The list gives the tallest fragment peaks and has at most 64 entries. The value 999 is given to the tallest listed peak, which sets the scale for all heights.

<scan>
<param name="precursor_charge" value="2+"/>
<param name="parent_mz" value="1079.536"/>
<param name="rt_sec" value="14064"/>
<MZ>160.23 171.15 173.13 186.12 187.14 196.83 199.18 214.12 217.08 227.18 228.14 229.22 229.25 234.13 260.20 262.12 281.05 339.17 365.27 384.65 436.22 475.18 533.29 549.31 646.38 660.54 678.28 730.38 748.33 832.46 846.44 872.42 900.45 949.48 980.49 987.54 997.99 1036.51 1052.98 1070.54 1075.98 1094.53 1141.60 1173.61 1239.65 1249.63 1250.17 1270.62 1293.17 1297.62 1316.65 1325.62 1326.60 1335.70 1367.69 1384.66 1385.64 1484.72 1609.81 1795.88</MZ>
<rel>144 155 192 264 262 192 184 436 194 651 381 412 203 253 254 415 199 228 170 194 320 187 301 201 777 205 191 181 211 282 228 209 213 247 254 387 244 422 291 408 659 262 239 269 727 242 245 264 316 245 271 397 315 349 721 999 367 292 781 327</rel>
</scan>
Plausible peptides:
  NFTGEEIQYMLWLSADLK [0.99]
Mods: none
Molecular formula: C99H148N22O30S
Theoretical neutral mass: 2157.0452 Da
Explained intensity: 30%
Bond coverage: 10 of 17
Source protein: Ornithine transcarbamylase, mitochondrial (Otc, P11725)
Position in protein: 47-64
Observed mass: 2157.057 Da
Stretches of unproven order: N1-F2, G4-E5, Y9-L11, S14-D16, L17-K18
Interpreted peaks: 1609.81 is y13+; 646.38 is y6+; 1239.65 is y10+; 1367.69 is y11+; 262.12 is b2+; 1070.54 is parent-H2O++; 1795.88 is y15+; 1326.60 is b11+; 533.29 is y5+; 832.46 is y7+; 260.20 is y2+; 234.13 is a2+; 678.28 is b6+

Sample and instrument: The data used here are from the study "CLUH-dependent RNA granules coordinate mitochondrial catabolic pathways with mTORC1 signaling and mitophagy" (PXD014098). Source species: Mus musculus. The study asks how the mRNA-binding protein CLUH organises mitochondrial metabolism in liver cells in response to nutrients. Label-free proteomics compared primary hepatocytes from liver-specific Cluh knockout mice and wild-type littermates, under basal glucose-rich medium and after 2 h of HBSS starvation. Conditions of this sample: material: primary hepatocytes; genotype: liver-specific Cluh knockout. The sample was digested using trypsin. Instrument: Q Exactive, HCD.